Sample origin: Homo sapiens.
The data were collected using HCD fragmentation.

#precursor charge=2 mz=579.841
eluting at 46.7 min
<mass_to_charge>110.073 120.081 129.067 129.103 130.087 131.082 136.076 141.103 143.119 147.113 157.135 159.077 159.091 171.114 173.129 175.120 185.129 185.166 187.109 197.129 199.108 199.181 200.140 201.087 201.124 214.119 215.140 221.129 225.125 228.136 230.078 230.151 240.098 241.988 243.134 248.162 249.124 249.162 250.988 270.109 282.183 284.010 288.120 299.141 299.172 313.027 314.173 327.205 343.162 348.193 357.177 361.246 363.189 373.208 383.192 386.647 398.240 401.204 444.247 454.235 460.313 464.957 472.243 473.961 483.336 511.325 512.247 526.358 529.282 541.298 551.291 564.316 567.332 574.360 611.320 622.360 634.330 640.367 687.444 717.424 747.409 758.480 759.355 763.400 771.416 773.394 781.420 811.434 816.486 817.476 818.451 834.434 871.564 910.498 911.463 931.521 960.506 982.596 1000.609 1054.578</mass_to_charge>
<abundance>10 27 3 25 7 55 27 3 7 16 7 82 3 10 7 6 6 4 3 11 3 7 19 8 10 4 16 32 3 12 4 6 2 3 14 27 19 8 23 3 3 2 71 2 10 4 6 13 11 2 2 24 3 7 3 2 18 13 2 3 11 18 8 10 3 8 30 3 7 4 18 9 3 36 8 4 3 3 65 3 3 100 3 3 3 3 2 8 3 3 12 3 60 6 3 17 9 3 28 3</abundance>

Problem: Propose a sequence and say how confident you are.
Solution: SAELALNVITK
Assignment confidence: 99%

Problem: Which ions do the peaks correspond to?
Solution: y1-18 (129.103) | y1-17 (130.087) | a2 (131.082) | y1 (147.113) | LA-28 internal (157.135) | b2 (159.077) | LA internal (185.129) | IT-18 internal (197.129) | LN-28 internal (200.140) | AE internal (201.087) | NV internal (214.119) | IT internal (215.140) | EL-18 internal (225.125) | LN internal (228.136) | y2-18 (230.151) | EL internal (243.134) | y2 (248.162) | b3-18 (270.109) | b3 (288.120) | ALN internal (299.172) | AEL internal (314.173) | LNV internal (327.205) | y3 (361.246) | a4 (373.208) | b4-18 (383.192) | ALNV internal (398.240) | b4 (401.204) | a5 (444.247) | b5-18 (454.235) | y4 (460.313) | b5 (472.243) | y5 (574.360) | y6 (687.444) | y7 (758.480) | b8-17 (781.420) | y8 (871.564) | y9-18 (982.596) | y9 (1000.609)

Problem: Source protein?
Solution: Cyclin-H (CCNH, P51946), residues 282 to 292.

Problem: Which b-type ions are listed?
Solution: b2, b3, b4 and b5.